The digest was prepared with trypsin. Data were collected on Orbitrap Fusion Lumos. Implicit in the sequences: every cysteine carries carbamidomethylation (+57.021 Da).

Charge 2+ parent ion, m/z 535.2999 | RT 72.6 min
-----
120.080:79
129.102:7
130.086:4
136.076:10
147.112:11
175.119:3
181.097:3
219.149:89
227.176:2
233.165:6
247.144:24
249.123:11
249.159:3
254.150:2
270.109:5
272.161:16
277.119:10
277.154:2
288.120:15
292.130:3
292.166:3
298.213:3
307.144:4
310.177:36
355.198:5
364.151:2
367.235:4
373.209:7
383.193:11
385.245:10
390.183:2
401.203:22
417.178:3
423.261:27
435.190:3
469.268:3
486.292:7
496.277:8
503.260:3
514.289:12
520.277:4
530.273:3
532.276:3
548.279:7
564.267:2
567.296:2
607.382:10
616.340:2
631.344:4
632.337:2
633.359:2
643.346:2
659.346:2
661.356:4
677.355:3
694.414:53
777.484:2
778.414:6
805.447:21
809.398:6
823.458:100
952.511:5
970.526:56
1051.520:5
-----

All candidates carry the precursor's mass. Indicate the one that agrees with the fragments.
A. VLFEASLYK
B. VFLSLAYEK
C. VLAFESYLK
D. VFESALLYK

Selected: D, VFESALLYK. b and y ion matches: 4 for A, 4 for B, 3 for C and 8 for D.

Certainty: very strong, 99%
Fragment assignments: 120.080 -> Imm-F, 129.102 -> y(1)-H2O, 130.086 -> y(1)-NH3, 136.076 -> Imm-Y, 147.112 -> y(1), 219.149 -> a(2), 227.176 -> internal-LL, 247.144 -> b(2), 249.123 -> internal-FE-CO, 249.159 -> internal-LY-CO, 254.150 -> internal-SAL-H2O, 270.109 -> internal-ESA-H2O, 272.161 -> internal-SAL, 277.119 -> internal-FE, 277.154 -> internal-LY, 288.120 -> internal-ESA, 292.166 -> y(2)-H2O, 298.213 -> internal-ALL, 310.177 -> y(2), 364.151 -> internal-FES, 385.245 -> internal-SALL, 401.203 -> internal-ESAL, 423.261 -> y(3), 435.190 -> internal-FESA, 607.382 -> y(5), 694.414 -> y(6), 805.447 -> y(7)-H2O, 823.458 -> y(7), 952.511 -> y(8)-H2O, 970.526 -> y(8)